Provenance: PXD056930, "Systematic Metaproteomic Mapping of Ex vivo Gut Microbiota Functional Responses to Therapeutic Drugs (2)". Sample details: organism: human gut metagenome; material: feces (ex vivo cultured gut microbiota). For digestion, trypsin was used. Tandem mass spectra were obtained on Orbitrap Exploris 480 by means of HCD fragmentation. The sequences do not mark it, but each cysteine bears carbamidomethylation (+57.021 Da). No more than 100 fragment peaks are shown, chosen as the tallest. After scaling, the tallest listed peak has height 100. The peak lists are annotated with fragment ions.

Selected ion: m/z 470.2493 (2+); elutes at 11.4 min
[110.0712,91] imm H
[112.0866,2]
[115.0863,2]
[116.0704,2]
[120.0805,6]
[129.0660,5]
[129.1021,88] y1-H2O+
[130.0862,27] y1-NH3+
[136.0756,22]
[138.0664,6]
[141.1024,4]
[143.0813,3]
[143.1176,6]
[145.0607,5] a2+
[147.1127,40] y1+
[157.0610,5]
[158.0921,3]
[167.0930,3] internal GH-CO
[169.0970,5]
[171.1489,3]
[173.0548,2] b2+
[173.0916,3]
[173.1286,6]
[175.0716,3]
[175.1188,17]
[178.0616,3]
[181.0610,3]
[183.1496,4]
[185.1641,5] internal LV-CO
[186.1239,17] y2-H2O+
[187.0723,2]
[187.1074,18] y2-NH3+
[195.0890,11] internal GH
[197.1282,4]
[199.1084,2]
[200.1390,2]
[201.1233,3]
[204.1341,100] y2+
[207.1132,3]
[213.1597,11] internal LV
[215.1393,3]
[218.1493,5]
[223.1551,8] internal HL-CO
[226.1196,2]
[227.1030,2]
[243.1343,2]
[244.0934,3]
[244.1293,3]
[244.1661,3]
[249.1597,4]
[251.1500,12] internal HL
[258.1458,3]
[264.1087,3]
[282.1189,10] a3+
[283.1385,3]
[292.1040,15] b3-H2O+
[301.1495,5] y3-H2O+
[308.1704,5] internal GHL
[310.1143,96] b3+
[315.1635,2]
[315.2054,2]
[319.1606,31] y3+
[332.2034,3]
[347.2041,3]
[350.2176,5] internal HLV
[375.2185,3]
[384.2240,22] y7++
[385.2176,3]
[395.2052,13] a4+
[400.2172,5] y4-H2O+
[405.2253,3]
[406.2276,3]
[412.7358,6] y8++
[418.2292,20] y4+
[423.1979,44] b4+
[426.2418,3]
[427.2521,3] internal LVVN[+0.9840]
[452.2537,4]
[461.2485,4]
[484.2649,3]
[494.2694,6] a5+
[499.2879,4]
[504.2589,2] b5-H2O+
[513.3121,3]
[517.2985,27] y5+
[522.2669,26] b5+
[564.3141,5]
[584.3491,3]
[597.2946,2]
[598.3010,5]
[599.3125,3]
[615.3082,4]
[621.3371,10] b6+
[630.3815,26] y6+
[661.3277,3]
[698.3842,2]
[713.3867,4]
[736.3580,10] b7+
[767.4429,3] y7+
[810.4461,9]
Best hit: DGHLVVN[+0.9840]GK (almost certain)
Elemental formula: C40H66N12O14 | Calculated monoisotopic mass: 938.4821 Da | Mass error: +2.0 ppm | Explained intensity: 77% | Bonds covered: 8 of 8 | Measured neutral mass: 938.484 Da | Residues whose order the peaks leave open: none